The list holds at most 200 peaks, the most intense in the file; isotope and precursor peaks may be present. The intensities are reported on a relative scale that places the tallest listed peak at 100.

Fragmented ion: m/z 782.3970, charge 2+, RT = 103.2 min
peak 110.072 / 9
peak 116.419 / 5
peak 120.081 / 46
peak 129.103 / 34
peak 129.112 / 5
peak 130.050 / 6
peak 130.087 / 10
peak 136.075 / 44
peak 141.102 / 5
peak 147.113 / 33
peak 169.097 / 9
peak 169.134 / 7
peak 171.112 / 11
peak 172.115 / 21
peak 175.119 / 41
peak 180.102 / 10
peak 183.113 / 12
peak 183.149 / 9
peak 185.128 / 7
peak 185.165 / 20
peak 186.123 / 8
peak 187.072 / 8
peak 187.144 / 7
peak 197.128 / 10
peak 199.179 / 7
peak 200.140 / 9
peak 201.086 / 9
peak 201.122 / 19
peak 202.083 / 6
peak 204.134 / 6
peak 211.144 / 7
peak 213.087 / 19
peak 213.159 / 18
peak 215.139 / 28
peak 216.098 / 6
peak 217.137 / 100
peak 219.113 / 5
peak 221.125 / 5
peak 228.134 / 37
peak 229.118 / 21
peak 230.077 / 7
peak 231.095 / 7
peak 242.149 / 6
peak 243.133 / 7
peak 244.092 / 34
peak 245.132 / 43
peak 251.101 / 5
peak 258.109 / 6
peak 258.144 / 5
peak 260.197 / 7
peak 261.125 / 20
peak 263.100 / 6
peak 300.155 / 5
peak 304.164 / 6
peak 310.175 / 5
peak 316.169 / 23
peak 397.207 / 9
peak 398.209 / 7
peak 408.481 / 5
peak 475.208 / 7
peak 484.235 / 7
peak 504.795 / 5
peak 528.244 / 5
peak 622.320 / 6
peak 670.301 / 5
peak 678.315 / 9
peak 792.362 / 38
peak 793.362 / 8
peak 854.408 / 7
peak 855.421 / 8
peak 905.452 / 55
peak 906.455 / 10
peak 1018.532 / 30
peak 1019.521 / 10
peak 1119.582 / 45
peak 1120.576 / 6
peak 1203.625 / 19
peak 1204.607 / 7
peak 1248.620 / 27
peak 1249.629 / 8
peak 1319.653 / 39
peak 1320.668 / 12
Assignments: y1 175.119, y2 304.164, y5 678.315, y6 792.362, y7 905.452, y8 1018.532, y9 1119.582, y10 1248.620, y11 1319.653, b2 245.132, b3 316.169, b5-18 528.244, a2 217.137, Imm-R 129.112, y6 M+1 793.362, y7 M+1 906.455, y8 M+1 1019.521, y9 M+1 1120.576, y10 M+1 1249.629, y11 M+1 1320.668
Call: MLAETLLNC(+57.02)TLER
Certainty: 0.99
Modified residues: carbamidomethylation on C9 | Monoisotopic mass: 1562.7796 Da | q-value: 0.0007 | Neutral mass: 1562.779 Da

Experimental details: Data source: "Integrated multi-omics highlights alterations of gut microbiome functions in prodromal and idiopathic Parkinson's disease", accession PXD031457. Recorded for this sample: organism: human gut metagenome; material: feces. The peptides come from proteins digested with trypsin. Analysis was carried out on Q Exactive HF.